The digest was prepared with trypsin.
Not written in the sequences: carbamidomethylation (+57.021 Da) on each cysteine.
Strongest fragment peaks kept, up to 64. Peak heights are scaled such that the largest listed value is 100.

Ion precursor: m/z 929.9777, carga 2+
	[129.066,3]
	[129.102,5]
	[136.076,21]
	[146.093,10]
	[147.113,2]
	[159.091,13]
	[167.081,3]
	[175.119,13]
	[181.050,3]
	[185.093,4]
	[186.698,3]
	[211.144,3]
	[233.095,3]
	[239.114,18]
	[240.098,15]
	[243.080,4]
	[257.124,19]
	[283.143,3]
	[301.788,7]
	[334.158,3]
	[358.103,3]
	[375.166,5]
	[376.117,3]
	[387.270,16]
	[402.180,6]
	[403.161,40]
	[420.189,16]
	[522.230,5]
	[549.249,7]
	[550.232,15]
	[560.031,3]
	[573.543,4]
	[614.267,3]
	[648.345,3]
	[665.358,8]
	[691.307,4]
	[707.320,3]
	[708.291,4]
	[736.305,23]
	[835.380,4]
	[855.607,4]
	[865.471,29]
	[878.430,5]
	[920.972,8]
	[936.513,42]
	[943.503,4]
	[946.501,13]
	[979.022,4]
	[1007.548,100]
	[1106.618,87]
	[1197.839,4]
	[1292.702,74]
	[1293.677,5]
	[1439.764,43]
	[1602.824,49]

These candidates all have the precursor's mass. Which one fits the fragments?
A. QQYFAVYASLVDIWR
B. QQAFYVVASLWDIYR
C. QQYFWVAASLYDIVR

(C)

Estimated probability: 0.99
Interpreted peaks: 136.08 [imm Y]; 159.09 [imm W]; 175.12 [y1]; 239.11 [b2-18]; 240.10 [b2-17]; 257.12 [b2]; 387.27 [y3]; 402.18 [b3-18]; 403.16 [b3-17]; 420.19 [b3]; 549.25 [b4-18]; 550.23 [b4-17]; 665.36 [y5]; 736.31 [b5-17]; 835.38 [b6-17]; 865.47 [y7]; 920.97 [p-18^2]; 936.51 [y8]; 1007.55 [y9]; 1106.62 [y10]; 1292.70 [y11]; 1439.76 [y12]; 1602.82 [y13]